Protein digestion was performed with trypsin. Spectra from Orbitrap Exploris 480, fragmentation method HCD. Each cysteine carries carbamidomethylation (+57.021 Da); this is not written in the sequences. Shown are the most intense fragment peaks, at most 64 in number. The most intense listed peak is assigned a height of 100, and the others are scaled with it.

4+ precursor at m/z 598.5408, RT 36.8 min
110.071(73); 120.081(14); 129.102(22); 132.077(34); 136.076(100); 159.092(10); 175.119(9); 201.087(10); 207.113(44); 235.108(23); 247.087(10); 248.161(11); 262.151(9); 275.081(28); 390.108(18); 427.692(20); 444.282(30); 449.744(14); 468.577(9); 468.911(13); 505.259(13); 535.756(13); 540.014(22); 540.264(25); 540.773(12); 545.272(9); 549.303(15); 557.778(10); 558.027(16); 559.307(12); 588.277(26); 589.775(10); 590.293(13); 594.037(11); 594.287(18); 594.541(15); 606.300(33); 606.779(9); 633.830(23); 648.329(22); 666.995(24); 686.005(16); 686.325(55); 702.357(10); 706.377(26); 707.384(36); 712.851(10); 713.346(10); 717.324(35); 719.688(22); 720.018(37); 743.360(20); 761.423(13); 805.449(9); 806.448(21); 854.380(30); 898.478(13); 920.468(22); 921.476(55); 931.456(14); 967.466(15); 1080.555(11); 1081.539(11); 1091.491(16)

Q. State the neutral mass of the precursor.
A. The expression (m/z − 1.00728) × 4 evaluates to 2390.134 Da.

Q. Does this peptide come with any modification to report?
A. Nope.

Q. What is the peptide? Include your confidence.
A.
* YATGHDITEHSVLIHEYYSR (prob. 0.99)

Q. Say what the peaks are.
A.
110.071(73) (immonium H); 120.081(14) (n/a); 129.102(22) (n/a); 132.077(34) (n/a); 136.076(100) (immonium Y); 159.092(10) (n/a); 175.119(9) (y1); 201.087(10) (n/a); 207.113(44) (a2); 235.108(23) (b2); 247.087(10) (n/a); 248.161(11) (n/a); 262.151(9) (y2); 275.081(28) (n/a); 390.108(18) (n/a); 427.692(20) (y6(2+)); 444.282(30) (n/a); 449.744(14) (n/a); 468.577(9) (y11(3+)); 468.911(13) (y11(3+) 13C); 505.259(13) (n/a); 535.756(13) (n/a); 540.014(22) (y18(4+)); 540.264(25) (y18(4+) 13C); 540.773(12) (y8(2+)); 545.272(9) (y13(3+)); 549.303(15) (n/a); 557.778(10) (y19(4+)); 558.027(16) (y19(4+) 13C); 559.307(12) (n/a); 588.277(26) (y4); 589.775(10) (n/a); 590.293(13) (n/a); 594.037(11) (p-18(4+)); 594.287(18) (p-17(4+)); 594.541(15) (p-17(4+) 13C); 606.300(33) (n/a); 606.779(9) (b11(2+)); 633.830(23) (y10(2+)); 648.329(22) (n/a); 666.995(24) (y16(3+)); 686.005(16) (y17(3+)); 686.325(55) (n/a); 702.357(10) (y11(2+)); 706.377(26) (n/a); 707.384(36) (n/a); 712.851(10) (b13(2+)); 713.346(10) (b13(2+) 13C); 717.324(35) (y5); 719.688(22) (y18(3+)); 720.018(37) (y18(3+) 13C); 743.360(20) (y19(3+)); 761.423(13) (n/a); 805.449(9) (n/a); 806.448(21) (n/a); 854.380(30) (y6); 898.478(13) (n/a); 920.468(22) (n/a); 921.476(55) (n/a); 931.456(14) (y15(2+)); 967.466(15) (y7); 1080.555(11) (y8); 1081.539(11) (n/a); 1091.491(16) (n/a)